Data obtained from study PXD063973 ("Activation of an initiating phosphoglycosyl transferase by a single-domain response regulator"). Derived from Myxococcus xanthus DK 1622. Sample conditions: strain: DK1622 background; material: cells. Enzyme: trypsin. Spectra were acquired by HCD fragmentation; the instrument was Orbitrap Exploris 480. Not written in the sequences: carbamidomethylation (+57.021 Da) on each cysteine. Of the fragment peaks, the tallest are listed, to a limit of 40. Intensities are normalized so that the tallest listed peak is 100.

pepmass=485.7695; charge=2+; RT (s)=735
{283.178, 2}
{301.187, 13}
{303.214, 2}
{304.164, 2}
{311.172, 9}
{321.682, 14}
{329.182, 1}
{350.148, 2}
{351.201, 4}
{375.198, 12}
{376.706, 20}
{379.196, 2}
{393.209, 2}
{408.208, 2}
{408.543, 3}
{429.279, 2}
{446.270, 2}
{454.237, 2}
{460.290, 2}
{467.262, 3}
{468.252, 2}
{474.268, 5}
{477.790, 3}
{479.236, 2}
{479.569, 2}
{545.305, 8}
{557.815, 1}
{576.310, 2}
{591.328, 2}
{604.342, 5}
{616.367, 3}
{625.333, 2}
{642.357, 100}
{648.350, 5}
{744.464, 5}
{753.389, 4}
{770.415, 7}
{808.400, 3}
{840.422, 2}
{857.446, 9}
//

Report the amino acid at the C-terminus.
R, arginine.

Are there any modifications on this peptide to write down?
None.

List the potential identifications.
LSQPAVAER (secure)

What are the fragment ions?
ion	m/z
a3	301.187
y2	304.164
b3-H2O	311.172
y6++	321.682
b3	329.182
y3	375.198
y7-H2O++	376.706
y4	474.268
y5	545.305
y6-NH3	625.333
y6	642.357
y7-NH3	753.389
y7	770.415
y8-NH3	840.422
y8	857.446

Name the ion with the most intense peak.
m/z 642.357 = y6; the last 6 residues (PAVAER), charge 1+.

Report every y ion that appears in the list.
y2, y3, y4, y5, y6, y7 and y8.